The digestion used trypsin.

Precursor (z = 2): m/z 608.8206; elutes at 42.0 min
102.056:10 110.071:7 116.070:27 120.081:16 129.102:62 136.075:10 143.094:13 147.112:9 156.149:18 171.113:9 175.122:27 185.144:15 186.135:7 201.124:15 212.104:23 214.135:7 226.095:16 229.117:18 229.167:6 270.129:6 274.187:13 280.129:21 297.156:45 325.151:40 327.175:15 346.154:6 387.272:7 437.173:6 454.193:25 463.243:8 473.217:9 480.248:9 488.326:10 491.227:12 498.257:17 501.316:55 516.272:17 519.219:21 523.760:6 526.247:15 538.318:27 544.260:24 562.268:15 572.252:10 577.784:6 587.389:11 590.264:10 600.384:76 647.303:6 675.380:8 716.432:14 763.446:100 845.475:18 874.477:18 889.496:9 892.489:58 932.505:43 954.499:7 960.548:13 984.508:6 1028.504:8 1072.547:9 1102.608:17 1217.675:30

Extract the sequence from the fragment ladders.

The 2+ precursor ion, m/z 608.8206, has neutral mass 1215.627 Da.

Stepping through the y ions from the C-terminus, beginning from water plus a proton (19.018):
y1 175.122: +156.104 = R
y2 274.187: +99.065 = V
y3 387.272: +113.085 = L/I
y4 501.316: +114.044 = N
y5 600.384: +99.068 = V
y6 763.446: +163.062 = Y
y7 892.489: +129.043 = E
From the last y ion to the intact peptide (MH+): 324.14 = residues left unassigned

The b-ion series, read from the N-terminus, with a start of 1.007 (one proton):
b ion 325.151: +324.144 = residues left unassigned
b ion 454.193: +129.042 = E

Together the steps give [324.144]EYVNLVR, with each open stretch written as its mass. Read L as L or I.

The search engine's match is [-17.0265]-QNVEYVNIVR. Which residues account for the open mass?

Gap 324.144 -> [-17.0265]-QNV (324.143)
Total: 1215.625 Da calculated, 1215.627 Da from the precursor.

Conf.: 0.99
Explained peaks: 763.446: y6 | 600.384: y5 | 892.489: y7 | 501.316: y4 | 297.156: a3 | 325.151: b3 | 175.122: y1 | 454.193: b4 | 874.477: y7-H2O | 274.187: y2 | 136.075: Y immonium | 102.056: E immonium | 387.272: y3